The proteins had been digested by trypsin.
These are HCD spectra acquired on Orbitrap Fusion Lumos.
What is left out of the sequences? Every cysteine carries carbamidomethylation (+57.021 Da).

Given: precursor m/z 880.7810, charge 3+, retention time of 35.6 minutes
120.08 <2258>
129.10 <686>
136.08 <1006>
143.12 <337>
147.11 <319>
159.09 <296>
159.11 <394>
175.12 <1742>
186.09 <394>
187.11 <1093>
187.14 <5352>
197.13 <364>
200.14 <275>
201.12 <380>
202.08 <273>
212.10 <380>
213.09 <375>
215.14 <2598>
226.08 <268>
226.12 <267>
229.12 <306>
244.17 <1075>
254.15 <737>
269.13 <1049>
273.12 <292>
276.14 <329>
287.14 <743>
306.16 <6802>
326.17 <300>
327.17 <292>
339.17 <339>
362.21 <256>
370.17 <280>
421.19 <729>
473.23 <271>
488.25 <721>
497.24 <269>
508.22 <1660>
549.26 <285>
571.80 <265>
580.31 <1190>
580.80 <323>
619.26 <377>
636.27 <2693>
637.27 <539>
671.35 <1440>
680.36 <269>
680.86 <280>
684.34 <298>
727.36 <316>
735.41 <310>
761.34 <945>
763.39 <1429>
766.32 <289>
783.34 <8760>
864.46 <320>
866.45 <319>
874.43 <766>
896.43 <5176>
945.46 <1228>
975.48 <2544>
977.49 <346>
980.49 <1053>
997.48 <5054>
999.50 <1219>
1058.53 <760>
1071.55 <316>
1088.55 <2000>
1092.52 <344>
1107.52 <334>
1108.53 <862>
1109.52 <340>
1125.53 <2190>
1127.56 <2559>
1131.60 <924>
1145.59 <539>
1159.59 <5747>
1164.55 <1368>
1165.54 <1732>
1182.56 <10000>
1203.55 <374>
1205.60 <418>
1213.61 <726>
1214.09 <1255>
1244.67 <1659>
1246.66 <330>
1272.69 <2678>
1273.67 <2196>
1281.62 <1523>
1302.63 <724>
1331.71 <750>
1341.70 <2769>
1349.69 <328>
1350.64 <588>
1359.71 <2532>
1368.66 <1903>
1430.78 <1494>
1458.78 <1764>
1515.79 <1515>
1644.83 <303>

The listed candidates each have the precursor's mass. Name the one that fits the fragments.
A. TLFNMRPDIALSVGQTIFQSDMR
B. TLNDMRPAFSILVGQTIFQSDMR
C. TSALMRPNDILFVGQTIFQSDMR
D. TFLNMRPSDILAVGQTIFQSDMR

Answer: A

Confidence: confident
Labelled peaks:
* 1182.56 = y10
* 783.34 = y6
* 306.16 = y2
* 1159.59 = b10
* 187.14 = a2
* 896.43 = y7
* 997.48 = y8
* 1341.70 = b12-H2O
* 636.27 = y5
* 1272.69 = b11
* 215.14 = b2
* 975.48 = b8
* 1359.71 = b12
* 120.08 = imm. F
* 1125.53 = y9
* 1088.55 = b9
* 1368.66 = y12
* 1458.78 = b13
* 175.12 = y1
* 1165.54 = y10-NH3
* 508.22 = y4
* 1281.62 = y11
* 1515.79 = b14
* 1430.78 = a13
* 671.35 = b12-H2O++
* 763.39 = b6
* 1164.55 = y10-H2O
* 580.31 = b10++
* 187.11 = internal SV
* 269.13 = internal GQT-H2O
* 1131.60 = a10
* 1331.71 = a12
* 287.14 = internal GQT
* 421.19 = y3
* 1213.61 = y21++
* 488.25 = b8++
* 1350.64 = y12-H2O
* 159.11 = internal SV-CO
* 186.09 = internal GQ
* 201.12 = internal LS
* 619.26 = y5-NH3
* 213.09 = internal PD
* 197.13 = b2-H2O
* 1107.52 = y9-H2O
* 276.14 = internal FQ
* 229.12 = internal DI
* 326.17 = internal PDI
* 766.32 = y6-NH3
* 549.26 = internal FNMR
* 680.86 = b12++ M+1
* 680.36 = b12++
* 571.80 = b10-NH3++
* 362.21 = b3